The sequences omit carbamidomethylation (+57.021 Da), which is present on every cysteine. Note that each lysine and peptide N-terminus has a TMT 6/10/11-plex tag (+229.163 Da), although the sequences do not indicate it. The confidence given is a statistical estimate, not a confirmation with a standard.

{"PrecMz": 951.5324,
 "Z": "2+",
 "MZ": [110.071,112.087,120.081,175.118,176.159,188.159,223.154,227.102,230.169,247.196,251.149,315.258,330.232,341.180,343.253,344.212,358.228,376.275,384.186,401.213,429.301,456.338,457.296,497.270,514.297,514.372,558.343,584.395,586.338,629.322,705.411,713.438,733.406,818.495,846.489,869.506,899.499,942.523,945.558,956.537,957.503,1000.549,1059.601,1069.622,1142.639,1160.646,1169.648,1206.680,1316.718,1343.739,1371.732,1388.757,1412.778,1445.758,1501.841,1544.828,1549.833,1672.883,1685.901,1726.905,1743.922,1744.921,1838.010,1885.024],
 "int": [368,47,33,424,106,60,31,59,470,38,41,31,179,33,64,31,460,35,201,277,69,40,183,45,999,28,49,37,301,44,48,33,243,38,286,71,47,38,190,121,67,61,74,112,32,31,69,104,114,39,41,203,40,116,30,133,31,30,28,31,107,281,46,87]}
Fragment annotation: 175.12 y1 +R, 401.21 y3 +PE, 514.30 y4 +I, 629.32 y5 +D, 957.50 y8 +NTL, 1169.65 y10 +LV, 1316.72 y11 +F, 1445.76 y12 +E, 1544.83 y13 +V, 358.23 b1 +Q, 457.30 b2 +V, 586.34 b3 +E, 733.41 b4 +F, 846.49 b5 +L, 945.56 b6 +V, 1059.60 b7 +N, 1160.65 b8 +T, 1388.76 b10 +LD, 1501.84 b11 +I, 384.19 y3-NH3, 497.27 y4-NH3, 1142.64 b8-H2O, 1371.73 b10-NH3, 330.23 a1, 429.30 a2, 558.34 a3, 705.41 a4, 818.50 a5, 942.52 parent-H2O^2, 227.10 int PE, 112.09 R-NH3 immonium, 120.08 F immonium, 230.17 cleaved tag
Candidate: QVEFLVNTLDIPER [confident, 99%]
Calculated monoisotopic mass: 1901.0461 Da
Error: +2.2 ppm
Protein: Exocyst complex component Sec3 PIP2-binding N-terminal domain-containing protein (NEMVEDRAFT_v1g228848, A7RVQ5)
Protein positions: 254-267
Organism: Nematostella vectensis
Precursor neutral mass: 1901.050 Da
Order not fixed by the main ion series: P12-E13

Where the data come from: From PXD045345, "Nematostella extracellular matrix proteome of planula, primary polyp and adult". The analysed material came from Nematostella vectensis. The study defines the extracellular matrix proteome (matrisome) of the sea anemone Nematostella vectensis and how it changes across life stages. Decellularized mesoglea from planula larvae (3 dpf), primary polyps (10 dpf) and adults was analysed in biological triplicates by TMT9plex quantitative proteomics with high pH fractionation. For digestion, trypsin was used. Measurements were performed with Q Exactive as the instrument.